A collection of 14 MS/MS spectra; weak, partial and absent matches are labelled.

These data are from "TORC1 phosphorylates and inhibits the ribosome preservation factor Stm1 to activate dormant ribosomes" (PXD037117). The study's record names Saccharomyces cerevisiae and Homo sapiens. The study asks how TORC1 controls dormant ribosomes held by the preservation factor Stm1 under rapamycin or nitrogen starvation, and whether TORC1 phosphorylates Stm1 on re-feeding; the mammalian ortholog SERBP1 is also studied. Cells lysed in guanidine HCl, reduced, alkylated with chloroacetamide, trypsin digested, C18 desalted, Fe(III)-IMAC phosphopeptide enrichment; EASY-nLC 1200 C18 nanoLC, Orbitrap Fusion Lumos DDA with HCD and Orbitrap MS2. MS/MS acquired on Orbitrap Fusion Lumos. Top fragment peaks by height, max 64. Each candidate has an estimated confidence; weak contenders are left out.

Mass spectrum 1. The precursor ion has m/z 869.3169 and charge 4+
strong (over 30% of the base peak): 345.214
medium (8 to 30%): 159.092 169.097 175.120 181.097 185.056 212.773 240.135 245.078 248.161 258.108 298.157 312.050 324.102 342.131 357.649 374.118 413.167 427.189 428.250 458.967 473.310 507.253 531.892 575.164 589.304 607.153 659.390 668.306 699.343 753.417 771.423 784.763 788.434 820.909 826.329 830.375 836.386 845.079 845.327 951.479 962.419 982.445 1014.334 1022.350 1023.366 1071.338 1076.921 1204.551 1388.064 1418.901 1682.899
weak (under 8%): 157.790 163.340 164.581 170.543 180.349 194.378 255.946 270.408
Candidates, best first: unidentified

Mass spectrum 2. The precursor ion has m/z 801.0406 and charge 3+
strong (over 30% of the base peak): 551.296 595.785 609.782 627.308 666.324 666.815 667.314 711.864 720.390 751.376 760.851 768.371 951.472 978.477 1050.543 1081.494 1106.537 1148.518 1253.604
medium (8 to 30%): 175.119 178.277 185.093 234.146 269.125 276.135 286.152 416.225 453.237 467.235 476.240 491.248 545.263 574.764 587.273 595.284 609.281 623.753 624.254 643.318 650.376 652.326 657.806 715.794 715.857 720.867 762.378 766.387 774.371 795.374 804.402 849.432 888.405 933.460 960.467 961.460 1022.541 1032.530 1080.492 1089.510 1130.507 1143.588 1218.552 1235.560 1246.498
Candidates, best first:
- ERPPAPSS(ph)FVFQEETKEQSK (tentative, 55%)
- ERPPAPS(ph)SFVFQEETKEQSK (tentative, 40%)
The fragments leave the site open.
Peaks accounted for (best match): 234.146 is y2 +SK, 491.248 is y4 +EQ, 720.390 is y6 +TK, 849.432 is y7 +E, 978.477 is y8 +E, 1106.537 is y9 +Q, 1253.604 is y10 +F, 627.308 is y10^2+, 286.152 is b2 +ER, 551.296 is b5 +PPA, 1148.518 is b10, 574.764 is b10^2+, 960.467 is y8-H2O, 1089.510 is y9-NH3, 545.263 is y9-NH3^2+, 269.125 is b2-NH3, 804.402 is b8-H3PO4, 951.472 is b9-H3PO4, 476.240 is b9-H3PO4^2+, 1050.543 is b10-H3PO4, 1130.507 is b10-H2O, 795.374 is parent-NH3^3+, 185.093 is internal-PS, 276.135 is internal-FQ, 961.460 is y8-H2O 13C

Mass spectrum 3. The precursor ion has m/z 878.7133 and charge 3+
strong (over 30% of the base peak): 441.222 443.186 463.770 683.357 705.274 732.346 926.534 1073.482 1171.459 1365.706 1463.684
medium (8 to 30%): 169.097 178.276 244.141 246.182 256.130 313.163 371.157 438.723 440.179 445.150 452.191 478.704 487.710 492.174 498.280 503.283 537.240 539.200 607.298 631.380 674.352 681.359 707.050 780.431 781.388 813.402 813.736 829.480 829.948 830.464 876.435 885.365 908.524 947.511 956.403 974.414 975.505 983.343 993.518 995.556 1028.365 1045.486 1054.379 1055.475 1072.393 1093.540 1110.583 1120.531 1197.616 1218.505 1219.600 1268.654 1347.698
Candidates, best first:
- RSS(ph)QPS(ph)PTAVPASDS(ph)PPTKQEVK (leaning, 75%)
- RS(ph)SQPS(ph)PTAVPASDS(ph)PPTKQEVK (doubtful, 20%)
The fragments leave the site open.
Peaks accounted for (best match): 246.182 is y2 +VK, 503.283 is y4 +QE, 631.380 is y5 +K, 829.480 is y7 +PT, 926.534 is y8 +P, 463.770 is y8^2+, 1093.540 is y9 +S(ph), 1463.684 is y13, 732.346 is y13^2+, 244.141 is b2 +RS, 539.200 is b4 +S(ph)Q, 1072.393 is b9, 1171.459 is b10 +V, 908.524 is y8-H2O, 995.556 is y9-H3PO4, 498.280 is y9-H3PO4^2+, 1110.583 is y10-H3PO4, 1197.616 is y11-H3PO4, 1268.654 is y12-H3PO4, 1365.706 is y13-H3PO4, 683.357 is y13-H3PO4^2+, 313.163 is b3-H3PO4, 441.222 is b4-H3PO4, 705.274 is b6-H3PO4, 983.343 is b8-H2O, 452.191 is b8-H3PO4^2+, 492.174 is b8-H2O^2+, 974.414 is b9-H3PO4, 1054.379 is b9-H2O, 487.710 is b9-H3PO4^2+, 1073.482 is b10-H3PO4, 537.240 is b10-H3PO4^2+, 169.097 is internal-PA, 256.130 is internal-PAS, 371.157 is internal-PASD, 681.359 is internal-PPTKQE

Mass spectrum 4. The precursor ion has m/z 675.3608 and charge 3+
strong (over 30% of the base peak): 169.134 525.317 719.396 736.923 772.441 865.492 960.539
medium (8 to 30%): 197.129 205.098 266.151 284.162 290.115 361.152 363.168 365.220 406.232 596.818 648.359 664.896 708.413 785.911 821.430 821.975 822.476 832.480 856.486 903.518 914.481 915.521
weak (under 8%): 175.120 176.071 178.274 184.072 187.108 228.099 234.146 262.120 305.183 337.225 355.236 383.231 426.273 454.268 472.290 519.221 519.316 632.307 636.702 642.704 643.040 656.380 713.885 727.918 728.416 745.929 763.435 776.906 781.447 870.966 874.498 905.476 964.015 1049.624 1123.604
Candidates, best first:
- PVSVAGSPLS(ph)PGPVRAPLSR (confident, 98%)
Peaks accounted for: 175.120 is y1 +R, 472.290 is y4 +PLS, 1049.624 is y10, 525.317 is y10^2+, 713.885 is y13^2+ +PLS(ph), 785.911 is y15^2+ +GS, 821.430 is y16^2+ +A, 870.966 is y17^2+ +V, 914.481 is y18^2+ +S, 964.015 is y19^2+ +V, 197.129 is b2 +PV, 284.162 is b3 +S, 383.231 is b4 +V, 454.268 is b5 +A, 776.906 is b16^2+, 664.896 is y13-H3PO4^2+, 708.413 is y14-H3PO4^2+, 736.923 is y15-H3PO4^2+, 772.441 is y16-H3PO4^2+, 821.975 is y17-H3PO4^2+, 865.492 is y18-H3PO4^2+, 905.476 is y18-H2O^2+, 266.151 is b3-H2O, 365.220 is b4-H2O, 727.918 is b16-H3PO4^2+, 169.134 is a2, 355.236 is a4, 426.273 is a5, 642.704 is parent-H3PO4^3+, 187.108 is internal-VS, 643.040 is parent-H3PO4^3+ 13C, 728.416 is b16-H3PO4^2+ 13C, 822.476 is y17-H3PO4^2+ 13C

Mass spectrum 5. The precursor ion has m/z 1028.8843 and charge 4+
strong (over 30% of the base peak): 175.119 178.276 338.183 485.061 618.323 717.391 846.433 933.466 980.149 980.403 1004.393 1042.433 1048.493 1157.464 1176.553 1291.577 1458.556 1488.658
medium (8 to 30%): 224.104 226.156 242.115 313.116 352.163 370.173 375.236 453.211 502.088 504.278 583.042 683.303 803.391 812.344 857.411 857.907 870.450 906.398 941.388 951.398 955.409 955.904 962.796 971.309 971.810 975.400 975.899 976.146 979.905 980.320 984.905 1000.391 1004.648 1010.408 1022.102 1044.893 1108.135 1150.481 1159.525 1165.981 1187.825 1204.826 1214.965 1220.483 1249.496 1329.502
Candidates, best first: none found

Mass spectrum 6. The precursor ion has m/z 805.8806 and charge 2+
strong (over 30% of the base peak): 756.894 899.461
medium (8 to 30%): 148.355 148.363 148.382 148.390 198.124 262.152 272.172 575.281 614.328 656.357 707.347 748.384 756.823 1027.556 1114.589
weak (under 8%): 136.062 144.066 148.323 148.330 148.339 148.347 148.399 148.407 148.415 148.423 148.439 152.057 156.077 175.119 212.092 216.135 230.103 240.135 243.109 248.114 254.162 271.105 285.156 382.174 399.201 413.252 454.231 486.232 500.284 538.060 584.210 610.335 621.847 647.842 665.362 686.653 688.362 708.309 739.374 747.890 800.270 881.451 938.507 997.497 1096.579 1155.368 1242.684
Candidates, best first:
- S(ph)NSKSKPNLPSESR (leaning, 75%)
- SNS(ph)KSKPNLPSESR (doubtful, 25%)
The fragments leave the site open.
Peaks accounted for (best match): 175.119 is y1 +R, 262.152 is y2 +S, 575.281 is y5 +PSE, 688.362 is y6 +L, 899.461 is y8 +PN, 1027.556 is y9 +K, 1114.589 is y10 +S, 1242.684 is y11 +K, 621.847 is y11^2+, 665.362 is y12^2+ +S, 584.210 is b5, 881.451 is y8-H2O, 1096.579 is y10-H2O, 656.357 is y12-H2O^2+, 271.105 is b3-H3PO4, 399.201 is b4-H3PO4, 486.232 is b5-H3PO4, 614.328 is b6-H3PO4, 938.507 is b9-H3PO4, 756.894 is parent-H3PO4^2+, 198.124 is internal-SK-H2O, 216.135 is internal-SK

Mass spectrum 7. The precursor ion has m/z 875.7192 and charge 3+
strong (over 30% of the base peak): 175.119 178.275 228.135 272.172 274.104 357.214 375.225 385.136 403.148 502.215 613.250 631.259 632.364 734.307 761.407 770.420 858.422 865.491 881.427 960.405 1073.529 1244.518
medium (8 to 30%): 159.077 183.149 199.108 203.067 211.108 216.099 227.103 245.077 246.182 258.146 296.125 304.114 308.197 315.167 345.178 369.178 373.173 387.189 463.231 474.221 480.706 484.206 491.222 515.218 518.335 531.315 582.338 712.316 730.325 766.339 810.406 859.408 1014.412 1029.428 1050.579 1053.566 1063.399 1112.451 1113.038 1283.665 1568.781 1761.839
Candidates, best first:
- SDTPEVHPPLPISQS(ph)PENESNDR (confident, 98%)
Peaks accounted for: 175.119 is y1 +R, 491.222 is y4 +SND, 734.307 is y6 +NE, 203.067 is b2 +SD, 304.114 is b3 +T, 766.339 is b7, 1073.529 is b10 +PPL, 1283.665 is b12 +PI, 1029.428 is y9-H3PO4, 515.218 is y9-H3PO4^2+, 1244.518 is y11-H3PO4, 1761.839 is y16-H3PO4, 881.427 is y16-H3PO4^2+, 308.197 is internal-PPL, 463.231 is internal-PEVH, 518.335 is internal-PPLPI

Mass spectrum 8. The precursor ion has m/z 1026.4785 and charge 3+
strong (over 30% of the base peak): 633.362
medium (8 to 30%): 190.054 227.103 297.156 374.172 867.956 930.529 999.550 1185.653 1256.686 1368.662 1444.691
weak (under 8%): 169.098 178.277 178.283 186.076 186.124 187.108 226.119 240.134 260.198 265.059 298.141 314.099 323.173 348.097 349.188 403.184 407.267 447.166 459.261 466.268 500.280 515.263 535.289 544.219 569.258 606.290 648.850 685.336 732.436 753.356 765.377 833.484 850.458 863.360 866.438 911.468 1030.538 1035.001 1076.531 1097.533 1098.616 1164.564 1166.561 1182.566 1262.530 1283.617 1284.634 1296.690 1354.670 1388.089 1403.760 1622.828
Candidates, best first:
- VSESPS(ph)PVTTNTPAQFASVS(ph)PTVPEFLK (fairly confident, 85%)
- VSES(ph)PSPVTTNTPAQFASVS(ph)PTVPEFLK (doubtful, 10%)
The fragments leave the site open.
Peaks accounted for (best match): 260.198 is y2 +LK, 407.267 is y3 +F, 633.362 is y5 +PE, 732.436 is y6 +V, 833.484 is y7 +T, 930.529 is y8 +P, 1097.533 is y9 +S(ph), 1354.670 is y12 +ASV, 187.108 is b2 +VS, 403.184 is b4 +ES, 863.360 is b8, 999.550 is y9-H3PO4, 500.280 is y9-H3PO4^2+, 1098.616 is y10-H3PO4, 1185.653 is y11-H3PO4, 1256.686 is y12-H3PO4, 1403.760 is y13-H3PO4, 850.458 is y16-H3PO4^2+, 169.098 is b2-H2O, 298.141 is b3-H2O, 569.258 is b6-H3PO4, 765.377 is b8-H3PO4, 866.438 is b9-H3PO4, 1182.566 is b12-H3PO4, 1262.530 is b12-H2O, 227.103 is internal-PE, 265.059 is internal-PS(ph), 297.156 is internal-PAQ, 374.172 is internal-PEF, 515.263 is internal-PAQFA

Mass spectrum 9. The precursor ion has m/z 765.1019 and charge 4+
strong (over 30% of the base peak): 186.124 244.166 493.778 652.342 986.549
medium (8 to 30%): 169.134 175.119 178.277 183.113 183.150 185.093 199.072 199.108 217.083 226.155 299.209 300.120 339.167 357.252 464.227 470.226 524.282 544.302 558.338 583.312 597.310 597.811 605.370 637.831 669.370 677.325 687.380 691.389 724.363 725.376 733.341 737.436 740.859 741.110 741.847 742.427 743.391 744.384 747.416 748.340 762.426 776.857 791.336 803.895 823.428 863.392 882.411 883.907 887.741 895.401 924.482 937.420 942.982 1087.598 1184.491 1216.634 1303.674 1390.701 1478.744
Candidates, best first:
- LGKPSAHAS(ph)QSFC(cam)ESSSETPFHFTLPK (tentative, 55%)
- LGKPSAHASQS(ph)FC(cam)ESSSETPFHFTLPK (tentative, 45%)
The fragments leave the site open.
Peaks accounted for (best match): 244.166 is y2 +PK, 357.252 is y3 +L, 605.370 is y5 +FT, 742.427 is y6 +H, 986.549 is y8 +PF, 493.778 is y8^2+, 1087.598 is y9 +T, 544.302 is y9^2+, 1216.634 is y10 +E, 1303.674 is y11 +S, 652.342 is y11^2+, 1390.701 is y12 +S, 803.895 is y14^2+ +ES, 883.907 is y15^2+ +C(cam), 299.209 is b3 +LGK, 691.389 is b7, 762.426 is b8 +A, 226.155 is y2-H2O, 597.310 is b12-H3PO4^2+, 677.325 is b13-H3PO4^2+, 741.847 is b14-H3PO4^2+, 185.093 is internal-PS, 186.124 is internal-GK, 199.072 is internal-ES-H2O, 199.108 is internal-TP, 217.083 is internal-ES, 464.227 is internal-PSAHA, 743.391 is internal-PFHFTL, 597.811 is b12-H3PO4^2+ 13C, 744.384 is internal-PFHFTL 13C

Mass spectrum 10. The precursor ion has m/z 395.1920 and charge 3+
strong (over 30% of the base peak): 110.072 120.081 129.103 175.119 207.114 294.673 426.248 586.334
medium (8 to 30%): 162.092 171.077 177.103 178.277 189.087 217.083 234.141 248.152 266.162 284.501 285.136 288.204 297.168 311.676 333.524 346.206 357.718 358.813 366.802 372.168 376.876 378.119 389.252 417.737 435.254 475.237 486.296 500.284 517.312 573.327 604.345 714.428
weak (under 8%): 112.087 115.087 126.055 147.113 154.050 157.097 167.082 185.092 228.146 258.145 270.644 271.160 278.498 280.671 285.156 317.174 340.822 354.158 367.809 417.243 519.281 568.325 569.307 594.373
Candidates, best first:
- SFHKS(ph)QTLR (confident, 98%)
Peaks accounted for: 175.119 is y1 +R, 288.204 is y2 +L, 389.252 is y3 +T, 517.312 is y4 +Q, 475.237 is y7^2+ +HKS(ph), 372.168 is b3 +SFH, 500.284 is y4-NH3, 586.334 is y5-H3PO4, 714.428 is y6-H3PO4, 357.718 is y6-H3PO4^2+, 426.248 is y7-H3PO4^2+, 354.158 is b3-H2O, 207.114 is a2, 266.162 is internal-HK, 285.136 is internal-FH, 110.072 is immonium H, 112.087 is immonium R-NH3, 120.081 is immonium F

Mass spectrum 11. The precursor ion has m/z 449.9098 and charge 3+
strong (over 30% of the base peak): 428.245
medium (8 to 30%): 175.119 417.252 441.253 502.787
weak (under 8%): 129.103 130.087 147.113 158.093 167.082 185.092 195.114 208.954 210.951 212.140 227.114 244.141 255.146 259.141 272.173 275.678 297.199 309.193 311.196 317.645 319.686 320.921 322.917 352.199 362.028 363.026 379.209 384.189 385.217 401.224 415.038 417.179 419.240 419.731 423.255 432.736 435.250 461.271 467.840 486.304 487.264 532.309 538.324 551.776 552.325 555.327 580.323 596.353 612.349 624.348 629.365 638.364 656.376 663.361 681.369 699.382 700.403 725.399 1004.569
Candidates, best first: unassigned

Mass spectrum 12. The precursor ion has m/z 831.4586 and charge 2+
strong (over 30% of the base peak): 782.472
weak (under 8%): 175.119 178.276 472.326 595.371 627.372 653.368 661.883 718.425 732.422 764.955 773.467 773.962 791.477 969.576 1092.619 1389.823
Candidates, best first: unassigned

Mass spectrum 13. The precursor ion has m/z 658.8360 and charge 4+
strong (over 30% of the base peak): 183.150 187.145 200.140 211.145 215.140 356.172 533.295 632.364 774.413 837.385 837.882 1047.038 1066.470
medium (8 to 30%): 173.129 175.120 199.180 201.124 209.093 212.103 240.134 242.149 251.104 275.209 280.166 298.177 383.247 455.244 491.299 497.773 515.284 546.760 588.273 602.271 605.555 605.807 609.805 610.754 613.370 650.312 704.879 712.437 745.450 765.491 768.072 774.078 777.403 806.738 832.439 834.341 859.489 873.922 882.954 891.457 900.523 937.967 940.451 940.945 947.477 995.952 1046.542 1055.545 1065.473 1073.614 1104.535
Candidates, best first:
- ITPLSLQTQGSS(ph)HETLNIVEEKK (tentative, 55%)
- ITPLSLQTQGS(ph)SHETLNIVEEKK (doubtful, 20%)
- ITPLSLQT(ph)QGSSHETLNIVEEKK (doubtful, 15%)
- ITPLSLQTQGSSHET(ph)LNIVEEKK (doubtful, 10%)
The fragments leave the site open.
Peaks accounted for (best match): 275.209 is y2 +KK, 533.295 is y4 +EE, 632.364 is y5 +V, 745.450 is y6 +I, 859.489 is y7 +N, 1073.614 is y9 +TL, 940.451 is y16^2+, 1104.535 is y19^2+ +SLQ, 806.738 is y21^3+ +PL, 215.140 is b2 +IT, 515.284 is y4-H2O, 704.879 is y12-H3PO4^2+, 891.457 is y16-H3PO4^2+, 1055.545 is y19-H3PO4^2+, 187.145 is a2, 280.166 is internal-PLS-H2O, 298.177 is internal-PLS, 940.945 is y16^2+ 13C

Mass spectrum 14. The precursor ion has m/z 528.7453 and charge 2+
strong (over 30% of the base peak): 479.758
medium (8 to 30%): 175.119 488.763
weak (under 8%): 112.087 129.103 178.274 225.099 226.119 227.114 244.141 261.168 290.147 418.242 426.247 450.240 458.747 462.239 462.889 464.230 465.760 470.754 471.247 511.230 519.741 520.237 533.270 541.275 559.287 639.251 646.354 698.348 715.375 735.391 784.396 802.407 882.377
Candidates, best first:
- SRS(ph)IDKDR (confident, 98%)
Peaks accounted for: 175.119 is y1 +R, 290.147 is y2 +D, 418.242 is y3 +K, 533.270 is y4 +D, 646.354 is y5 +I, 244.141 is b2 +SR, 639.251 is b5 +S(ph)ID, 882.377 is b7 +KD, 715.375 is y6-H3PO4, 227.114 is b2-NH3, 426.247 is b4-H3PO4, 541.275 is b5-H3PO4, 784.396 is b7-H3PO4, 479.758 is parent-H3PO4^2+, 519.741 is parent-H2O^2+, 520.237 is parent-NH3^2+, 112.087 is immonium R-NH3